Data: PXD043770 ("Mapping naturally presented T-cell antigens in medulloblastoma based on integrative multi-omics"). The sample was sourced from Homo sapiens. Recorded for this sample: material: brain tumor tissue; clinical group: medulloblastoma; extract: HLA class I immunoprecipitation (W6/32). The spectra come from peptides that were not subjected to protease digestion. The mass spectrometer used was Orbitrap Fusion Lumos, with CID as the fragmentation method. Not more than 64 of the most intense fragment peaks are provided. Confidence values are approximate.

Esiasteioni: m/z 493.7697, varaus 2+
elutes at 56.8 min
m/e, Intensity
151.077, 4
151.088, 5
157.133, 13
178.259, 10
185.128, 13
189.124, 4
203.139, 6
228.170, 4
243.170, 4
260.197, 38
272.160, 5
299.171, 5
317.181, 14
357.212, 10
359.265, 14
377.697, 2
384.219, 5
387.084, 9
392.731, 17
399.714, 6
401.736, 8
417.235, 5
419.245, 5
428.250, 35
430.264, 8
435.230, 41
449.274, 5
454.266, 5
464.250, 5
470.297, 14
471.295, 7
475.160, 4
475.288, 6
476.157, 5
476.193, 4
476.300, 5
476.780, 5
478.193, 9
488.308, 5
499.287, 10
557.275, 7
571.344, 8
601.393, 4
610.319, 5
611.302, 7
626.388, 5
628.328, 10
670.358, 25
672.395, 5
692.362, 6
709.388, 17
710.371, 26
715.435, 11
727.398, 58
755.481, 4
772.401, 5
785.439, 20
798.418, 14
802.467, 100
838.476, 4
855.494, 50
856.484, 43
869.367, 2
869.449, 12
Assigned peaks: 189.124: y2 +AV, 317.181: y3 +Q, 430.264: y4 +I, 626.388: y6 +PV, 557.275: b5, 670.358: b6 +I, 798.418: b7 +Q, 869.449: b8 +A, 299.171: y3-H2O
Sequences that fit: {"VM[+15.9949]NPVIQAV": "90%"}
Mods: oxidation on M2 | Molecular formula: C43H75N11O13S | Precursor mass error: -1.8 ppm | Source protein: MAX gene-associated protein (MGA, Q8IWI9) | Location: 1863-1871 | Measured neutral mass: 985.525 Da | Order not shown by the fragments: V1-N3, P4-V5
Likely co-fragmented peptide: ALSNLEVKL/2 at m/z 493.80, with 185.128: b2, 260.197: y2, 272.160: b3, 359.265: y3, 488.308: y4, 499.287: b5, 601.393: y5, 628.328: b6, 715.435: y6, 727.398: b7, 802.467: y7, 855.494: b8